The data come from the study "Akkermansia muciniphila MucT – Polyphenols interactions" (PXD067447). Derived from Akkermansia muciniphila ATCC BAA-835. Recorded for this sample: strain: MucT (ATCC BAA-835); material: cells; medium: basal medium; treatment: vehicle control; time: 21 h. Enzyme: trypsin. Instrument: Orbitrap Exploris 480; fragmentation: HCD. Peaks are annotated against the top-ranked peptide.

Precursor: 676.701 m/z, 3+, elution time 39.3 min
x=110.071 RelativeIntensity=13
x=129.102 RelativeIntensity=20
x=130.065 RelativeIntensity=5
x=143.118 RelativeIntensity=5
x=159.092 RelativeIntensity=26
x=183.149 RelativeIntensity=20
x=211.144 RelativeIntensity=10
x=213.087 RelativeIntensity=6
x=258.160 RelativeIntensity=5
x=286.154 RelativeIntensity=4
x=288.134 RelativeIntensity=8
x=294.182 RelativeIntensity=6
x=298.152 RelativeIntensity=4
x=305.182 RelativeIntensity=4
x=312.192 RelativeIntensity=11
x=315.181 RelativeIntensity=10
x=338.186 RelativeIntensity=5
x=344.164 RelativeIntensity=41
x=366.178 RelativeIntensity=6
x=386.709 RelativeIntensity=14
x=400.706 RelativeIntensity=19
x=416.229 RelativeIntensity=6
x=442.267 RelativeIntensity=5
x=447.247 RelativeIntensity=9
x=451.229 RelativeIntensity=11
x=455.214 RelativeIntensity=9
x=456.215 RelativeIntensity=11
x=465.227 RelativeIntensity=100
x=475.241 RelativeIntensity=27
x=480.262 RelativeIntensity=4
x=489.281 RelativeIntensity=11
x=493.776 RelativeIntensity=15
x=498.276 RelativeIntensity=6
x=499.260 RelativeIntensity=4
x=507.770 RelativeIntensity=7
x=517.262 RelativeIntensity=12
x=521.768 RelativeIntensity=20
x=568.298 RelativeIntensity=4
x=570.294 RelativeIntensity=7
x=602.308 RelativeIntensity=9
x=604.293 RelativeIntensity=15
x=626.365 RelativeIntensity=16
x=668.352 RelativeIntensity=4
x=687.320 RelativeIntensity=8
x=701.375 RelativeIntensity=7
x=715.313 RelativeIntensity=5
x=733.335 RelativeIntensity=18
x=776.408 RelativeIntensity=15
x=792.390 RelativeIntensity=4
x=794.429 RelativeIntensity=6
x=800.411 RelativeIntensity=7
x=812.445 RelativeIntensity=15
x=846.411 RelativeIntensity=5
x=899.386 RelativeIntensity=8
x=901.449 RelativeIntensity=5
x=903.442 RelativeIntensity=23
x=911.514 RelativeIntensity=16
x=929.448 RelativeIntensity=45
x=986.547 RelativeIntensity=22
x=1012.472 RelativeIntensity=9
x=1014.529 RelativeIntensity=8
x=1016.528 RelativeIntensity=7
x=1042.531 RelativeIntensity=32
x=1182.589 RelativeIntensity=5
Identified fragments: y4 at 489.281, y6 +TW at 776.408, y8 +PI at 986.547, y8++ at 493.776, b3 +HSL at 338.186, b4 +H at 475.241, b6 +PD at 687.320, b6++ at 344.164, b7 +I at 800.411, b7++ at 400.706, b8 +E at 929.448, b8++ at 465.227, b9 +I at 1042.531, b9++ at 521.768, b10++ +P at 570.294, b12-H2O++ at 668.352, a4 at 447.247, a8 at 901.449, a9 at 1014.529, int. IP-CO at 183.149, int. IP at 211.144, int. PD at 213.087, int. WV-CO at 258.160, int. WV at 286.154, int. TW at 288.134, int. PIT-H2O at 294.182, int. PIT at 312.192, int. WK at 315.181, int. TWK at 416.229, int. PDIE at 455.214, int. PDIEI at 568.298, int. TWKW at 602.308, int. PITWK at 626.365, int. PITWKW at 812.445, imm. H at 110.071, imm. W at 159.092
Assignment: HSLHPDIEIPITWKWVG (confidence 0.90)
Modifications: none; Formula: C97H142N24O24; Calculated monoisotopic mass: 2027.0629 Da; Intensity explained: 70%; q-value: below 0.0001; Source protein: OsmC family protein (Amuc_0342, B2UMX5); Residues: 119-135; Precursor neutral mass: 2027.081 Da; Order not fixed by the main ion series: H1-L3, P5-D6, T12-W13, K14-G17
Probably co-isolated: WMAEHMLLLGIESPDGTK [z=3] - y3 at 305.182, y5 at 517.262, y6 at 604.293, y7 at 733.335, b7 at 899.386, y9 at 903.442, b8 at 1012.472, y10 at 1016.528